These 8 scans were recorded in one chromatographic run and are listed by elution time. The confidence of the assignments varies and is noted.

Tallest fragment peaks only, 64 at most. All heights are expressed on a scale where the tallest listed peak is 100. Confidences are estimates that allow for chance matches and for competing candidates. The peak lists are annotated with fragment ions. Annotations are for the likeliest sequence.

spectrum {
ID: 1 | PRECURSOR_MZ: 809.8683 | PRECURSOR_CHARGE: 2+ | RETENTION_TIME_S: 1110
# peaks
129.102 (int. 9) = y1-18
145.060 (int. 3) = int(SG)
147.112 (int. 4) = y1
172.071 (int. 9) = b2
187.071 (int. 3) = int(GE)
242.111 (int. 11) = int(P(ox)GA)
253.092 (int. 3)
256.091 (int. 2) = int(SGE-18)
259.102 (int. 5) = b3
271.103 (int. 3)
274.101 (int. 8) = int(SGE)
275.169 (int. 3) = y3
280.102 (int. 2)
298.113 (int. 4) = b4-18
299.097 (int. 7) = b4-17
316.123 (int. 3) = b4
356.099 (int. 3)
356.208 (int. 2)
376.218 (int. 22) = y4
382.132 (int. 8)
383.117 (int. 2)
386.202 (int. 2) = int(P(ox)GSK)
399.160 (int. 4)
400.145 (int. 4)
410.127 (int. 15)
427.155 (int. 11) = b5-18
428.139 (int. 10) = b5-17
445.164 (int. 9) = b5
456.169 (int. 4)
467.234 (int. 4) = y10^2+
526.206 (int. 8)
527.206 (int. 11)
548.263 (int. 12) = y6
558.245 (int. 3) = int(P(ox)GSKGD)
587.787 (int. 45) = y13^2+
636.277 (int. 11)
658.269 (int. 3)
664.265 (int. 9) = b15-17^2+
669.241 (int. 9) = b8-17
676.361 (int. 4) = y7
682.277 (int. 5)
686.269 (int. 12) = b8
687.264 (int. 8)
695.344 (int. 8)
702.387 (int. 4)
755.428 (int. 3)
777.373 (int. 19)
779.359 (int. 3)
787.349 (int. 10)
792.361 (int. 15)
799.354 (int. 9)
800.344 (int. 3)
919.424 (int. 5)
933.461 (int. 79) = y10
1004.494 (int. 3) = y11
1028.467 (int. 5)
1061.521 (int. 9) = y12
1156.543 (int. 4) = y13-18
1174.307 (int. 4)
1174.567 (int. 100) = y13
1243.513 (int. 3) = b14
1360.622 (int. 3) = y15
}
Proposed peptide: GNSGEP(ox)GAP(ox)GSKGDTGAK (0.75)

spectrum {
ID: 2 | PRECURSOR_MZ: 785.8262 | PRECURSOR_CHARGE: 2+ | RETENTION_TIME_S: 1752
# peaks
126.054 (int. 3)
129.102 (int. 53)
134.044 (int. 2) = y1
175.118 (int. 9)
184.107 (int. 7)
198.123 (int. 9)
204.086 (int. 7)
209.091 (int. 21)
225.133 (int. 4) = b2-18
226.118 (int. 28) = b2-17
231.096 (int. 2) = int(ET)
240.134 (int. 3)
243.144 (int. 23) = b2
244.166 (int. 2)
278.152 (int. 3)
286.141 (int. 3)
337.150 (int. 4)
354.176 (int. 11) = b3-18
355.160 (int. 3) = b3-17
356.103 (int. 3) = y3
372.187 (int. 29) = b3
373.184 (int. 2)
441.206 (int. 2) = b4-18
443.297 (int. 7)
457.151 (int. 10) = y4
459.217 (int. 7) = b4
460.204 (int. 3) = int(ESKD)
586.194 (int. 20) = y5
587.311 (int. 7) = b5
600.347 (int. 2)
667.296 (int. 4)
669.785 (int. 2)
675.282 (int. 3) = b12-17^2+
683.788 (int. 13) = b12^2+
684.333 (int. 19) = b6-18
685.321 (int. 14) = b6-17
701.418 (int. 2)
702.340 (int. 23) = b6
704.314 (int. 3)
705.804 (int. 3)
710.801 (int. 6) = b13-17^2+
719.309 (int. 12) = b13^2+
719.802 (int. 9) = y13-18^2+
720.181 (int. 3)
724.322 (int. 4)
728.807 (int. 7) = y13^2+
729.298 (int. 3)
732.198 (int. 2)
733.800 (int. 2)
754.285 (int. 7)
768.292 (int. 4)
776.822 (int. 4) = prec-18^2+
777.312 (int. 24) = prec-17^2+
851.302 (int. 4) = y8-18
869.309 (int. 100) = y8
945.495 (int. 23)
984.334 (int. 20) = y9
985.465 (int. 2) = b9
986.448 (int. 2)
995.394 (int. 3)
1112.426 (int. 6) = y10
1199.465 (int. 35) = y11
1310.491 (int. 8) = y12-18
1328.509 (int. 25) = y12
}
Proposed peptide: NKESKDPADETEAD with a sodium ion in place of a proton (+21.982 Da); the site is not settled (0.90)

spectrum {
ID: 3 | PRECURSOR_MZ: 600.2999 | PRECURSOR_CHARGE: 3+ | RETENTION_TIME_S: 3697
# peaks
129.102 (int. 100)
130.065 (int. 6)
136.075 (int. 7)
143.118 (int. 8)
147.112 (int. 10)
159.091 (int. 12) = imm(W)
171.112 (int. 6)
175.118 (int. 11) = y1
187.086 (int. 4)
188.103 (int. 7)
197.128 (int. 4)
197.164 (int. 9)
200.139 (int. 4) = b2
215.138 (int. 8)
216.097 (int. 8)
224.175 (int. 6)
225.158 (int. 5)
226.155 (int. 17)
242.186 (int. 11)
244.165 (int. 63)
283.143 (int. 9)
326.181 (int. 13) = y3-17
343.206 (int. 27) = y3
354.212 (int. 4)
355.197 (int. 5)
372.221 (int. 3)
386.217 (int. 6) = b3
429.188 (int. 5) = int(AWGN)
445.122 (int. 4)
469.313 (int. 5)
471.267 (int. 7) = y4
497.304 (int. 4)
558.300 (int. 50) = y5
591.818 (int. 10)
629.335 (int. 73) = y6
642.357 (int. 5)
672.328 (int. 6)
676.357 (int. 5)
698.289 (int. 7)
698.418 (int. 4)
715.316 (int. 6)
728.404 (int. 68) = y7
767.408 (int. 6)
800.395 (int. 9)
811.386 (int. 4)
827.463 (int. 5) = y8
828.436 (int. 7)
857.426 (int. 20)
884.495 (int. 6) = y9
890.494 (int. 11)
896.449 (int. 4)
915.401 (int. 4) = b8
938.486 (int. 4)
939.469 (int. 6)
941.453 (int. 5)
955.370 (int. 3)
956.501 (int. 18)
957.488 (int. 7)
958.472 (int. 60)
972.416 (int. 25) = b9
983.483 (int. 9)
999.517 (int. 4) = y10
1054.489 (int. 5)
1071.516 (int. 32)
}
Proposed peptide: KAWGNN(deam)QDGVVASQPAR (0.40); alternatively KAWGN(deam)NQDGVVASQPAR (0.40); alternatively KAWGNNQ(deam)DGVVASQPAR (0.15)
Too few site-determining ions to place the modification firmly.

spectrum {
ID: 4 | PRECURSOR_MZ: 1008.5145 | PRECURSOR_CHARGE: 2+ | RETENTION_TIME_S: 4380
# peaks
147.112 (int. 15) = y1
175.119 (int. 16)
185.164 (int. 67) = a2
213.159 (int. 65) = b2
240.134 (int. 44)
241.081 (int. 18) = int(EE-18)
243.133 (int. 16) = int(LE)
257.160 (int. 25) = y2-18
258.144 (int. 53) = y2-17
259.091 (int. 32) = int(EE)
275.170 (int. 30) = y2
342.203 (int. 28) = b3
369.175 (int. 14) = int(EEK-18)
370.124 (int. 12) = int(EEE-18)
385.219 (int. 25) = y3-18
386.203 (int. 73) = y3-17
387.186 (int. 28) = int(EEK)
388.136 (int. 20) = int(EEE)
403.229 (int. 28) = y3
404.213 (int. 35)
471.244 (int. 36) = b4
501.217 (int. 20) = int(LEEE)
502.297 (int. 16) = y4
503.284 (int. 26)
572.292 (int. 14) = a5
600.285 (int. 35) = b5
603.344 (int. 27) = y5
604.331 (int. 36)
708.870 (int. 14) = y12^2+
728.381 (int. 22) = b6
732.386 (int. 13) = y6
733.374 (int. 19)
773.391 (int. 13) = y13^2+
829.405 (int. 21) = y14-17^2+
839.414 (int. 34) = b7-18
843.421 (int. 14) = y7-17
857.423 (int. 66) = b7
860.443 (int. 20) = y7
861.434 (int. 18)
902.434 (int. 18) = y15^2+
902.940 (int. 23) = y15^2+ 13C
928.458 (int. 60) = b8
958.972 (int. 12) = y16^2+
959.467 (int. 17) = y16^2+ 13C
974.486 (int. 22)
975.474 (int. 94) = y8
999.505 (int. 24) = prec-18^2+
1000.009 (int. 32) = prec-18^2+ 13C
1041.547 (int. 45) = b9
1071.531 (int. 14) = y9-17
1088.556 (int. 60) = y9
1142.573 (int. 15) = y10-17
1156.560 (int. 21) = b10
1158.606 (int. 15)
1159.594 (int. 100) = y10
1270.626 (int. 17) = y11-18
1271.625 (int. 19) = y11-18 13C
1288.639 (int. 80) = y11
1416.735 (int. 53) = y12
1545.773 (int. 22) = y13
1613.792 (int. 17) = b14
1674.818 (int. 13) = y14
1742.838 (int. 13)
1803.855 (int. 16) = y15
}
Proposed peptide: VLEEEKEAIN(deam)QETVQQK (0.90); alternatively VLEEEKEAINQ(deam)ETVQQK (0.05)
Too few site-determining ions to place the modification firmly.

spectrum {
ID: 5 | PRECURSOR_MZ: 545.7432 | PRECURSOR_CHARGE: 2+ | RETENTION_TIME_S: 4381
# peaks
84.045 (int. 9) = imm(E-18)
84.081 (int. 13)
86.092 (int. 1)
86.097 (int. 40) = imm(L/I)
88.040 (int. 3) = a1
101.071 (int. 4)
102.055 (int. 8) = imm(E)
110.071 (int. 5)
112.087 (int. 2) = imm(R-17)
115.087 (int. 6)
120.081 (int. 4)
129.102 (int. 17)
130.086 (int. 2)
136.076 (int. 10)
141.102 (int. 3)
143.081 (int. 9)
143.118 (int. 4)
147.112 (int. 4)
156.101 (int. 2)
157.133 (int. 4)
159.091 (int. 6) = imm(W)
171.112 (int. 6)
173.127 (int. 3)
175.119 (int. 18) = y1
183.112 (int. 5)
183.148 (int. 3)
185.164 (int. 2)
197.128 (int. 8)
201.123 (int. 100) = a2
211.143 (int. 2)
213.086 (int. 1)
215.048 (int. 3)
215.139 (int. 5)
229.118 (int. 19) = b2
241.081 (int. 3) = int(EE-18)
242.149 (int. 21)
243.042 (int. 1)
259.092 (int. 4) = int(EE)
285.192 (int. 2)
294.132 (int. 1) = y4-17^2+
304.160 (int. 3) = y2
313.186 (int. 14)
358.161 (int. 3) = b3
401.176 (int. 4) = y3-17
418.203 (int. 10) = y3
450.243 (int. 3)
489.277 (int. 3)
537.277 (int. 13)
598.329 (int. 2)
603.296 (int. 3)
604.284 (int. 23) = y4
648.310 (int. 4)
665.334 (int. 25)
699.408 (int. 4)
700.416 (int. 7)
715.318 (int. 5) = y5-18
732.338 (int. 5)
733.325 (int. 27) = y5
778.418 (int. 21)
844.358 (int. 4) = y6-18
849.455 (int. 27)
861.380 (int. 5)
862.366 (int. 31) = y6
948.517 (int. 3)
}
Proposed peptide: DLEEWNQ(deam)R (0.95)

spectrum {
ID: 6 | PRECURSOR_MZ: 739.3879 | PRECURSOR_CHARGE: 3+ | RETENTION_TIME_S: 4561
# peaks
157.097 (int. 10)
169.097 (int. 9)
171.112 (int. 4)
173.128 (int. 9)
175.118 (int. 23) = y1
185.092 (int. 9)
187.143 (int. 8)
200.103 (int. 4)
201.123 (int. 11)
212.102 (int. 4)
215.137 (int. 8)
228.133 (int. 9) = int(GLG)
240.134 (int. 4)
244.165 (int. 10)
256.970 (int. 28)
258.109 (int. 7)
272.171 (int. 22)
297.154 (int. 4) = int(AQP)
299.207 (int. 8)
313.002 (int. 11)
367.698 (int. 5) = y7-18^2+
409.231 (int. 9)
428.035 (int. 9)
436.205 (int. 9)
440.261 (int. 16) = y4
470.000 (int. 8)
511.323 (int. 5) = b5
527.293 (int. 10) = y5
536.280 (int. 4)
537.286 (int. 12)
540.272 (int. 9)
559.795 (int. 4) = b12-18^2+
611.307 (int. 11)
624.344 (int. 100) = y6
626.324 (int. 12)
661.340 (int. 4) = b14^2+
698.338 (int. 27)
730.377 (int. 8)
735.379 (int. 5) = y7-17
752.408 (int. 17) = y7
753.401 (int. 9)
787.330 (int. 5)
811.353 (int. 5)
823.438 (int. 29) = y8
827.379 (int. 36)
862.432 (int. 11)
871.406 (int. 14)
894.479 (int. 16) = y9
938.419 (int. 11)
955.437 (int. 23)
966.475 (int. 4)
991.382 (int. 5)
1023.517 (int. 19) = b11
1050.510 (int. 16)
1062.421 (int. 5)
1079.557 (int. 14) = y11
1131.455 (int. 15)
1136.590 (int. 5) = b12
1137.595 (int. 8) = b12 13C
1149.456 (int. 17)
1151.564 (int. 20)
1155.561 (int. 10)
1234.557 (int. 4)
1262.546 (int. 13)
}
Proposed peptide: KPLTAPGDGEGLGQAAQPSPPAR picked at isotope +1 (0.99)

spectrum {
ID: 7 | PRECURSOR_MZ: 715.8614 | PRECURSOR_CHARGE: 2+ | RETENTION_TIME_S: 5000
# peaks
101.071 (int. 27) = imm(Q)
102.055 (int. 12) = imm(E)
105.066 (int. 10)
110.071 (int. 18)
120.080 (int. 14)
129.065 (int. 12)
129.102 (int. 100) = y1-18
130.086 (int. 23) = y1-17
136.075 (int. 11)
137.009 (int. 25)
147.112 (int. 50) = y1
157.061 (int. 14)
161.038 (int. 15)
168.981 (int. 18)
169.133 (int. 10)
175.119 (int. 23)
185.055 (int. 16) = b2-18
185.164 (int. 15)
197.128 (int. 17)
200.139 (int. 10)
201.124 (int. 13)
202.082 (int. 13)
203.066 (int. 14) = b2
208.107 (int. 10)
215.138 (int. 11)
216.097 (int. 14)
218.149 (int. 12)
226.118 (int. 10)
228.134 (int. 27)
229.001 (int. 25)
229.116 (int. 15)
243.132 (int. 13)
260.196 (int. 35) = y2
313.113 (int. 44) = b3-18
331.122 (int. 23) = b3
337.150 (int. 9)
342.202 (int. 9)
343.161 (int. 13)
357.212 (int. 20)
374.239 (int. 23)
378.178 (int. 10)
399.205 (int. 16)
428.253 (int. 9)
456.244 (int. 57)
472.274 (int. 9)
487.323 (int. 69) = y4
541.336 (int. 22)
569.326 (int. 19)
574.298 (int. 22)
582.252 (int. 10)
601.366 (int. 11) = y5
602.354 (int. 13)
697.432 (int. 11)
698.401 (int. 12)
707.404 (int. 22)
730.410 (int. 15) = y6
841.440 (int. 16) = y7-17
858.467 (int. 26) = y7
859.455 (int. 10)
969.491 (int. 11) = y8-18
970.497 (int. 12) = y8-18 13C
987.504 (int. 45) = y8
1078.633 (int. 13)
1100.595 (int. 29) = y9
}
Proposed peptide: N(deam)SQLEQENNLLK (0.95)

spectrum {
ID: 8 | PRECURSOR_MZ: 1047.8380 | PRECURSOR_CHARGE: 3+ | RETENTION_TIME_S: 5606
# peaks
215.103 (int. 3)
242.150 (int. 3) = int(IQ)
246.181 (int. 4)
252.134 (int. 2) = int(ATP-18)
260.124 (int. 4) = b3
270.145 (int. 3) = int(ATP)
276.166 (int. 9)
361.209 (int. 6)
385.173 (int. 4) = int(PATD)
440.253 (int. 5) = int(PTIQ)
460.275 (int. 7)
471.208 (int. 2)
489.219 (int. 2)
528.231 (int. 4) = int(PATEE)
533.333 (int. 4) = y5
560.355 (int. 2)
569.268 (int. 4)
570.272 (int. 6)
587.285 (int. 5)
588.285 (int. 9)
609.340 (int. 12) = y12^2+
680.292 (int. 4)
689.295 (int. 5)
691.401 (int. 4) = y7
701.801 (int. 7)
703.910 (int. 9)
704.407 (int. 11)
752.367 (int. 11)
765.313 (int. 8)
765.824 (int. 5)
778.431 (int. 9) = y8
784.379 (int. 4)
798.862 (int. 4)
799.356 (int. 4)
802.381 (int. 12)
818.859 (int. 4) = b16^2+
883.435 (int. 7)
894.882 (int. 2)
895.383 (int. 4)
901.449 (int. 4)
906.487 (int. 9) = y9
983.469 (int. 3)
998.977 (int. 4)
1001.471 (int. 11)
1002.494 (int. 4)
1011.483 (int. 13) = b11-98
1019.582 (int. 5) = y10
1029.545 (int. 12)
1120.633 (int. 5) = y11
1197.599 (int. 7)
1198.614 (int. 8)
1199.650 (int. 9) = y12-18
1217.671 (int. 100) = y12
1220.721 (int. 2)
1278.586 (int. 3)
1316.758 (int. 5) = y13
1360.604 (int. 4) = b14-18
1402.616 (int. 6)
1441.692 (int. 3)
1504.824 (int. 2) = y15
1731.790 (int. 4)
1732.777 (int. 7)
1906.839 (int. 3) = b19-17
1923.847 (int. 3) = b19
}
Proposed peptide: SATPATDGRAT(ph)PATEESTVPTIQSSATLATK picked at isotope +1 (0.45); alternatively SATPATDGRATPAT(ph)EESTVPTIQSSATLATK picked at isotope +1 (0.20); alternatively SATPAT(ph)DGRATPATEESTVPTIQSSATLATK picked at isotope +1 (0.10)
Too few site-determining ions to place the modification firmly.

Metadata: Organisms in this study: Macaca mulatta and Rattus norvegicus. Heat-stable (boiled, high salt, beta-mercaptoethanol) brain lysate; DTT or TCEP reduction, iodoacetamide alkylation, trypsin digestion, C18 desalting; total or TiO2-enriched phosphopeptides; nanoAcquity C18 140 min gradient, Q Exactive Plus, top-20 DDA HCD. Experimental condition: material: dorsolateral prefrontal cortex; time: 25.3 years of age; age group: aged; extract: heat-stable fraction, total lysate (unenriched). Digest: trypsin.